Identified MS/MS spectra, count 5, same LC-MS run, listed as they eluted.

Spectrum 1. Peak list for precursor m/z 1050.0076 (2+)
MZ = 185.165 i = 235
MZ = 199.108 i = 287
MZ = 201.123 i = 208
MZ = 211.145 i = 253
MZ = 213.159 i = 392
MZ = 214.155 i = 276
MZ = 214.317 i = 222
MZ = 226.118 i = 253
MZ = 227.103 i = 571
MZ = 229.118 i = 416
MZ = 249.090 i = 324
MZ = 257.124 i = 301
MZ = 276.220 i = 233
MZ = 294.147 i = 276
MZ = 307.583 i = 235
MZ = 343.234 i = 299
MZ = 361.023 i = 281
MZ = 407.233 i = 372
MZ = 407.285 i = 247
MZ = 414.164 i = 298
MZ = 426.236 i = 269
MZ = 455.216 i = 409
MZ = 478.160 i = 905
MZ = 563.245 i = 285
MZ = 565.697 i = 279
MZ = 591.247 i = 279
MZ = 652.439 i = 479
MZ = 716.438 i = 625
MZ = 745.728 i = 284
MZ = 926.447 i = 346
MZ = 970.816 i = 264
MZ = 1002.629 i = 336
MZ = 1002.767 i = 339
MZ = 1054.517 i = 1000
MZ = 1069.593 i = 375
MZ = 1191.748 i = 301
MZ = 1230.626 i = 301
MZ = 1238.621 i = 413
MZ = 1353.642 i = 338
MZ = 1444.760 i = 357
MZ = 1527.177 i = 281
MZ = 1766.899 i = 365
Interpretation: M[+15.9949]TNDIFDISDNTPLVLM[+15.9949]K (confidence 90%)
Molecular formula: C90H147N21O32S2
Precursor mass error: +2.1 ppm
Intensity explained: 33%
Fragment ions:
MZ = 185.165 i = 235 id = unknown
MZ = 199.108 i = 287 id = unknown
MZ = 201.123 i = 208 id = unknown
MZ = 211.145 i = 253 id = unknown
MZ = 213.159 i = 392 id = unknown
MZ = 214.155 i = 276 id = unknown
MZ = 214.317 i = 222 id = unknown
MZ = 226.118 i = 253 id = unknown
MZ = 227.103 i = 571 id = unknown
MZ = 229.118 i = 416 id = unknown
MZ = 249.090 i = 324 id = b2
MZ = 257.124 i = 301 id = unknown
MZ = 276.220 i = 233 id = unknown
MZ = 294.147 i = 276 id = y2
MZ = 307.583 i = 235 id = unknown
MZ = 343.234 i = 299 id = y3-64
MZ = 361.023 i = 281 id = unknown
MZ = 407.233 i = 372 id = y3
MZ = 407.285 i = 247 id = unknown
MZ = 414.164 i = 298 id = b4-64
MZ = 426.236 i = 269 id = unknown
MZ = 455.216 i = 409 id = unknown
MZ = 478.160 i = 905 id = b4
MZ = 563.245 i = 285 id = a5
MZ = 565.697 i = 279 id = unknown
MZ = 591.247 i = 279 id = b5
MZ = 652.439 i = 479 id = y6-64
MZ = 716.438 i = 625 id = y6
MZ = 745.728 i = 284 id = unknown
MZ = 926.447 i = 346 id = unknown
MZ = 970.816 i = 264 id = unknown
MZ = 1002.629 i = 336 id = unknown
MZ = 1002.767 i = 339 id = unknown
MZ = 1054.517 i = 1000 id = unknown
MZ = 1069.593 i = 375 id = y10-64
MZ = 1191.748 i = 301 id = unknown
MZ = 1230.626 i = 301 id = unknown
MZ = 1238.621 i = 413 id = unknown
MZ = 1353.642 i = 338 id = unknown
MZ = 1444.760 i = 357 id = y13-64
MZ = 1527.177 i = 281 id = unknown
MZ = 1766.899 i = 365 id = unknown

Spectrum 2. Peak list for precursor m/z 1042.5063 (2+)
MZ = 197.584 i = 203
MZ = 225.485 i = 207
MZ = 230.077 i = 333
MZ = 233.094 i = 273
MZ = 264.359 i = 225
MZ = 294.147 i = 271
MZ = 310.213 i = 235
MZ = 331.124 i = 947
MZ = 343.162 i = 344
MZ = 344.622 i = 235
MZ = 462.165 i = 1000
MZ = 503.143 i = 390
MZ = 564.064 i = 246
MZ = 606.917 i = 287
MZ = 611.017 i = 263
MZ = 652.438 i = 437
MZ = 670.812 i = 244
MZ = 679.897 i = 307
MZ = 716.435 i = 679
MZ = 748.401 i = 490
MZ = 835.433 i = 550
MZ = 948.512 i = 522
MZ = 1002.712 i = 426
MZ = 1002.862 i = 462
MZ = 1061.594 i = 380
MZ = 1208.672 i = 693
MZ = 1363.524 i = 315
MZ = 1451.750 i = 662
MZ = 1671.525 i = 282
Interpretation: QM[+15.9949]EDINEFILSPEVTFR (confidence 90%)
Molecular formula: C92H142N22O31S
Precursor mass error: +2.3 ppm
Intensity explained: 34%
Fragment ions:
MZ = 197.584 i = 203 id = unknown
MZ = 225.485 i = 207 id = unknown
MZ = 230.077 i = 333 id = unknown
MZ = 233.094 i = 273 id = unknown
MZ = 264.359 i = 225 id = unknown
MZ = 294.147 i = 271 id = unknown
MZ = 310.213 i = 235 id = unknown
MZ = 331.124 i = 947 id = unknown
MZ = 343.162 i = 344 id = internal DIN
MZ = 344.622 i = 235 id = unknown
MZ = 462.165 i = 1000 id = unknown
MZ = 503.143 i = 390 id = b4-17
MZ = 564.064 i = 246 id = unknown
MZ = 606.917 i = 287 id = unknown
MZ = 611.017 i = 263 id = unknown
MZ = 652.438 i = 437 id = unknown
MZ = 670.812 i = 244 id = unknown
MZ = 679.897 i = 307 id = unknown
MZ = 716.435 i = 679 id = unknown
MZ = 748.401 i = 490 id = y6
MZ = 835.433 i = 550 id = y7
MZ = 948.512 i = 522 id = y8
MZ = 1002.712 i = 426 id = unknown
MZ = 1002.862 i = 462 id = unknown
MZ = 1061.594 i = 380 id = y9
MZ = 1208.672 i = 693 id = y10
MZ = 1363.524 i = 315 id = unknown
MZ = 1451.750 i = 662 id = y12
MZ = 1671.525 i = 282 id = unknown

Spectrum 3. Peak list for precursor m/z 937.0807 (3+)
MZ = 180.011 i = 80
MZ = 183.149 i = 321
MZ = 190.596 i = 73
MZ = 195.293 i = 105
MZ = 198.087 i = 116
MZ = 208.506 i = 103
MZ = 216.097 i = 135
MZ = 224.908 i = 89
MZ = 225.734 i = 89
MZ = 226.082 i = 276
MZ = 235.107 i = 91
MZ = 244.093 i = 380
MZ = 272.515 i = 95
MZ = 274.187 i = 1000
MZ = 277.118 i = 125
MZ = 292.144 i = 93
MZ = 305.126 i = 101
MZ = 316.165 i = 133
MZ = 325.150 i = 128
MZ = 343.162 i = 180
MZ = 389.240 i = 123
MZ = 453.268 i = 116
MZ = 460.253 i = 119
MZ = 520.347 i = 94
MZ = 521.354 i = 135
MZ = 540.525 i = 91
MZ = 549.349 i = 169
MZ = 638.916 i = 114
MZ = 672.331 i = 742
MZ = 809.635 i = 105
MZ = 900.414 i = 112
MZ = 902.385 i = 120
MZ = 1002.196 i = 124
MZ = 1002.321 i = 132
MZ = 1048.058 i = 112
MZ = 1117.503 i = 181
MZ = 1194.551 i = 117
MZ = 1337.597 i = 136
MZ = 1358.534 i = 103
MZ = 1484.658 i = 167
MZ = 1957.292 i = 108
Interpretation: QDVFEEDFPAFFGYSKDDPDADVR (confidence 90%)
Molecular formula: C127H173N29O44
Precursor mass error: +0.4 ppm
Intensity explained: 57%
Fragment ions:
MZ = 180.011 i = 80 id = unknown
MZ = 183.149 i = 321 id = unknown
MZ = 190.596 i = 73 id = unknown
MZ = 195.293 i = 105 id = unknown
MZ = 198.087 i = 116 id = unknown
MZ = 208.506 i = 103 id = unknown
MZ = 216.097 i = 135 id = a2
MZ = 224.908 i = 89 id = unknown
MZ = 225.734 i = 89 id = unknown
MZ = 226.082 i = 276 id = b2-18
MZ = 235.107 i = 91 id = unknown
MZ = 244.093 i = 380 id = b2
MZ = 272.515 i = 95 id = unknown
MZ = 274.187 i = 1000 id = y2
MZ = 277.118 i = 125 id = internal FE
MZ = 292.144 i = 93 id = unknown
MZ = 305.126 i = 101 id = unknown
MZ = 316.165 i = 133 id = internal FPA
MZ = 325.150 i = 128 id = b3-18
MZ = 343.162 i = 180 id = b3
MZ = 389.240 i = 123 id = unknown
MZ = 453.268 i = 116 id = unknown
MZ = 460.253 i = 119 id = y4
MZ = 520.347 i = 94 id = unknown
MZ = 521.354 i = 135 id = unknown
MZ = 540.525 i = 91 id = unknown
MZ = 549.349 i = 169 id = unknown
MZ = 638.916 i = 114 id = unknown
MZ = 672.331 i = 742 id = y6
MZ = 809.635 i = 105 id = unknown
MZ = 900.414 i = 112 id = y16^2
MZ = 902.385 i = 120 id = y8
MZ = 1002.196 i = 124 id = unknown
MZ = 1002.321 i = 132 id = unknown
MZ = 1048.058 i = 112 id = unknown
MZ = 1117.503 i = 181 id = y10
MZ = 1194.551 i = 117 id = unknown
MZ = 1337.597 i = 136 id = y12
MZ = 1358.534 i = 103 id = unknown
MZ = 1484.658 i = 167 id = y13
MZ = 1957.292 i = 108 id = unknown

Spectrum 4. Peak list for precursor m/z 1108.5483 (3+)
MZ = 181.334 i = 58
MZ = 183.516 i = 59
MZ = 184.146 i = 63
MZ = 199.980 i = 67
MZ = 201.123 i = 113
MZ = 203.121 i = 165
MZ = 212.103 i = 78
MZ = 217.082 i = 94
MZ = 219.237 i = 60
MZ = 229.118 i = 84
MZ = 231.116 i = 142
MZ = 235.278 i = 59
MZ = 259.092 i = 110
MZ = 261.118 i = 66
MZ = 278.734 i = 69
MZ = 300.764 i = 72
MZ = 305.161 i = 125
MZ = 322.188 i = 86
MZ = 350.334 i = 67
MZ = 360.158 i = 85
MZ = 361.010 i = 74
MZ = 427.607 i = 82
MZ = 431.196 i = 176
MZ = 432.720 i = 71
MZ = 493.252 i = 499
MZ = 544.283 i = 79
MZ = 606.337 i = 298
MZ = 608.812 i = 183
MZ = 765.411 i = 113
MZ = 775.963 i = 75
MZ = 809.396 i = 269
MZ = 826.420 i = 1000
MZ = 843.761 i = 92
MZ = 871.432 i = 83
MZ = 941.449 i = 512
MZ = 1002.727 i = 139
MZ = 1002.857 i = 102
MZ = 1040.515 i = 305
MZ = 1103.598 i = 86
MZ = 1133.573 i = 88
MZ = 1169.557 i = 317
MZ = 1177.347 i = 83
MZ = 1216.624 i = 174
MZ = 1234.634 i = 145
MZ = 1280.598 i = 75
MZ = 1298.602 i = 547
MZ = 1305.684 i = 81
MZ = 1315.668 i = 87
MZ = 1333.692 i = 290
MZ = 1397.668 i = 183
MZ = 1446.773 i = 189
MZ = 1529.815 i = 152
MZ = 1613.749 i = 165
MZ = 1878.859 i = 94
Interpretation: MVEAIQHPNITVLTYSEVEEVDGYIGNFR (confidence 99%)
Molecular formula: C148H227N37O48S
Precursor mass error: +1.5 ppm
Intensity explained: 80%
Fragment ions:
MZ = 181.334 i = 58 id = unknown
MZ = 183.516 i = 59 id = unknown
MZ = 184.146 i = 63 id = unknown
MZ = 199.980 i = 67 id = unknown
MZ = 201.123 i = 113 id = internal TV
MZ = 203.121 i = 165 id = a2
MZ = 212.103 i = 78 id = internal PN
MZ = 217.082 i = 94 id = internal SE
MZ = 219.237 i = 60 id = unknown
MZ = 229.118 i = 84 id = internal VE
MZ = 231.116 i = 142 id = b2
MZ = 235.278 i = 59 id = unknown
MZ = 259.092 i = 110 id = internal EE
MZ = 261.118 i = 66 id = unknown
MZ = 278.734 i = 69 id = unknown
MZ = 300.764 i = 72 id = unknown
MZ = 305.161 i = 125 id = y2-17
MZ = 322.188 i = 86 id = y2
MZ = 350.334 i = 67 id = unknown
MZ = 360.158 i = 85 id = b3
MZ = 361.010 i = 74 id = unknown
MZ = 427.607 i = 82 id = unknown
MZ = 431.196 i = 176 id = b4
MZ = 432.720 i = 71 id = unknown
MZ = 493.252 i = 499 id = y4
MZ = 544.283 i = 79 id = b5
MZ = 606.337 i = 298 id = y5
MZ = 608.812 i = 183 id = b11-18^2
MZ = 765.411 i = 113 id = b14-18^2
MZ = 775.963 i = 75 id = unknown
MZ = 809.396 i = 269 id = b7
MZ = 826.420 i = 1000 id = y7
MZ = 843.761 i = 92 id = unknown
MZ = 871.432 i = 83 id = unknown
MZ = 941.449 i = 512 id = y8
MZ = 1002.727 i = 139 id = unknown
MZ = 1002.857 i = 102 id = unknown
MZ = 1040.515 i = 305 id = y9
MZ = 1103.598 i = 86 id = unknown
MZ = 1133.573 i = 88 id = b10
MZ = 1169.557 i = 317 id = y10
MZ = 1177.347 i = 83 id = unknown
MZ = 1216.624 i = 174 id = b11-18
MZ = 1234.634 i = 145 id = b11
MZ = 1280.598 i = 75 id = y11-18
MZ = 1298.602 i = 547 id = y11
MZ = 1305.684 i = 81 id = unknown
MZ = 1315.668 i = 87 id = b12-18
MZ = 1333.692 i = 290 id = b12
MZ = 1397.668 i = 183 id = y12
MZ = 1446.773 i = 189 id = b13
MZ = 1529.815 i = 152 id = b14-18
MZ = 1613.749 i = 165 id = y14
MZ = 1878.859 i = 94 id = unknown

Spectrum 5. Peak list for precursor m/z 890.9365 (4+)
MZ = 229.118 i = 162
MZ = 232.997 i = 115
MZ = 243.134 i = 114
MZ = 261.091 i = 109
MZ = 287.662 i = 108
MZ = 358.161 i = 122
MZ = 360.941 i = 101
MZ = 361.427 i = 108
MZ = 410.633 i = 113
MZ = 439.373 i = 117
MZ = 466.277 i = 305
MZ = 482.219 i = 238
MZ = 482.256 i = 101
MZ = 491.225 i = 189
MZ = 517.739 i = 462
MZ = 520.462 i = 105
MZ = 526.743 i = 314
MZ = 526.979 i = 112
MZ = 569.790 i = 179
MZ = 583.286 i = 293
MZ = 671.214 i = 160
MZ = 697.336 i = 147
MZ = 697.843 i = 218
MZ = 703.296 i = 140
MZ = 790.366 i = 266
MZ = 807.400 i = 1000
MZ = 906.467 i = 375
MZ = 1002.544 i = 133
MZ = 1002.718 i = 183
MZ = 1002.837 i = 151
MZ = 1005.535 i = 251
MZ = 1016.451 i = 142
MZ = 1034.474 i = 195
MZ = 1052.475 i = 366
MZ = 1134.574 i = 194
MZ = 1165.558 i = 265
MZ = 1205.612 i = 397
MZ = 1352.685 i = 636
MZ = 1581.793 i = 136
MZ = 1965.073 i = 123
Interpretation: EFIHTHESAIVEMIEDVDIFAEVVPEDKYR (confidence 90%)
Molecular formula: C160H242N38O52S
Precursor mass error: -0.3 ppm
Intensity explained: 74%
Fragment ions:
MZ = 229.118 i = 162 id = internal VE
MZ = 232.997 i = 115 id = unknown
MZ = 243.134 i = 114 id = internal IE
MZ = 261.091 i = 109 id = internal EM
MZ = 287.662 i = 108 id = unknown
MZ = 358.161 i = 122 id = internal IED
MZ = 360.941 i = 101 id = unknown
MZ = 361.427 i = 108 id = unknown
MZ = 410.633 i = 113 id = unknown
MZ = 439.373 i = 117 id = unknown
MZ = 466.277 i = 305 id = y3
MZ = 482.219 i = 238 id = b8-18^2
MZ = 482.256 i = 101 id = unknown
MZ = 491.225 i = 189 id = b8^2
MZ = 517.739 i = 462 id = b9-18^2
MZ = 520.462 i = 105 id = unknown
MZ = 526.743 i = 314 id = b9^2
MZ = 526.979 i = 112 id = unknown
MZ = 569.790 i = 179 id = unknown
MZ = 583.286 i = 293 id = b10^2
MZ = 671.214 i = 160 id = unknown
MZ = 697.336 i = 147 id = b12^2
MZ = 697.843 i = 218 id = b12^2 iso1
MZ = 703.296 i = 140 id = unknown
MZ = 790.366 i = 266 id = y6-17
MZ = 807.400 i = 1000 id = y6
MZ = 906.467 i = 375 id = y7
MZ = 1002.544 i = 133 id = unknown
MZ = 1002.718 i = 183 id = unknown
MZ = 1002.837 i = 151 id = unknown
MZ = 1005.535 i = 251 id = y8
MZ = 1016.451 i = 142 id = unknown
MZ = 1034.474 i = 195 id = b9-18
MZ = 1052.475 i = 366 id = b9
MZ = 1134.574 i = 194 id = y9
MZ = 1165.558 i = 265 id = b10
MZ = 1205.612 i = 397 id = y10
MZ = 1352.685 i = 636 id = y11
MZ = 1581.793 i = 136 id = unknown
MZ = 1965.073 i = 123 id = unknown

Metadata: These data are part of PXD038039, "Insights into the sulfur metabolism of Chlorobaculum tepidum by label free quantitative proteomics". The sample was obtained from Chlorobaculum tepidum TLS. Experimental condition: material: whole cell lysate; time: 40 hours post incubation. Digestion was done with trypsin. Fragmentation used: HCD.